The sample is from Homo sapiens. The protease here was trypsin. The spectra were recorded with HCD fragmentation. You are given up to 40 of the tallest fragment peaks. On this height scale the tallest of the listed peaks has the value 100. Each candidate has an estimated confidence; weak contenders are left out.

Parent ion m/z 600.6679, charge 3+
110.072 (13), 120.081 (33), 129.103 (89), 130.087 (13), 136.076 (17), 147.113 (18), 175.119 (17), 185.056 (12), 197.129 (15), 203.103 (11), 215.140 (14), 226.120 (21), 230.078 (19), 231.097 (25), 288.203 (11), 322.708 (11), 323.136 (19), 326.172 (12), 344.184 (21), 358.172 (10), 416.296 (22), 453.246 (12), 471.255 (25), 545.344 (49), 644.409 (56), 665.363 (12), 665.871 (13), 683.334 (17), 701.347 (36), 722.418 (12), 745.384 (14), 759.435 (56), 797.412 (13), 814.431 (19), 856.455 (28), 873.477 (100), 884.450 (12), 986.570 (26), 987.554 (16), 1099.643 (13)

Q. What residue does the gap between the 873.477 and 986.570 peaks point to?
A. The separation is 113.093, consistent with leucine or isoleucine (L/I) at residue mass 113.084.

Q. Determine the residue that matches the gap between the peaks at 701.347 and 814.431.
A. Difference 113.084, in line with leucine or isoleucine (L/I) (residue mass 113.084).

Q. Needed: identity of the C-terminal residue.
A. Lysine, K.

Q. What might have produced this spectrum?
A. DNKITELLNDVERLK (secure, 99%)

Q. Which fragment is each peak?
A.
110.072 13 unassigned
120.081 33 unassigned
129.103 89 y1-H2O
130.087 13 y1-NH3
136.076 17 unassigned
147.113 18 y1
175.119 17 unassigned
185.056 12 unassigned
197.129 15 int. IT-H2O
203.103 11 int. TE-CO
215.140 14 int. IT
226.120 21 unassigned
230.078 19 b2
231.097 25 int. TE
288.203 11 unassigned
322.708 11 y5^2
323.136 19 unassigned
326.172 12 int. ITE-H2O
344.184 21 int. ITE
358.172 10 b3
416.296 22 y3
453.246 12 b4-H2O
471.255 25 b4
545.344 49 y4
644.409 56 y5
665.363 12 y11^2
665.871 13 y11^2 isotope
683.334 17 b6-H2O
701.347 36 b6
722.418 12 unassigned
745.384 14 unassigned
759.435 56 y6
797.412 13 b7-NH3
814.431 19 b7
856.455 28 y7-NH3
873.477 100 y7
884.450 12 unassigned
986.570 26 y8
987.554 16 unassigned
1099.643 13 y9

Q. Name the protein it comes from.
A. Uveal autoantigen with coiled-coil domains and ankyrin repeats (UACA, Q9BZF9), residues 1318 to 1332.